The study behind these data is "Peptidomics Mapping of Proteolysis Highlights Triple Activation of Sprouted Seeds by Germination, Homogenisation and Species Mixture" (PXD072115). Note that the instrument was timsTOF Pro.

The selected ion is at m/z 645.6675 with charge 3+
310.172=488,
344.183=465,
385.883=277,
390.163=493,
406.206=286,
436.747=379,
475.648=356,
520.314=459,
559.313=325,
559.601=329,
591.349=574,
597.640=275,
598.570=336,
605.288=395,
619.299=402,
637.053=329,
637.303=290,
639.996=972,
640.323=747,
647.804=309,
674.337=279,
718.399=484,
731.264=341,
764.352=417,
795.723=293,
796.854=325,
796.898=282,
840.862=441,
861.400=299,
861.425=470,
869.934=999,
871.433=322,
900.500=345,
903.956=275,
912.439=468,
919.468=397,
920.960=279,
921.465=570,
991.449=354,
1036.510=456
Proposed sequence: PVFDKVDVNGDSAAPIYK
Confidence: 0.90
Modified residues: none; Elemental formula: C88H135N21O28; Theoretical neutral mass: 1933.9785 Da; Mass error: +1.1 ppm; Explained intensity: 31%; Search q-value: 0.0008; Protein: Glutathione peroxidase (LOC101488996, A0A1S2YEV0); Neutral mass: 1933.981 Da; Peptide ends: one end was not made by the enzyme; Order not shown by the fragments: F3-N9, G10-S12, P15-I16, Y17-K18
Annotated peaks: 310.172 y2 | 520.314 y4 | 591.349 y5 | 637.303 b12^2 | 639.996 precursor-NH3^3 | 861.425 y16-NH3^2 | 869.934 y16^2 | 919.468 y17^2 | 921.465 y9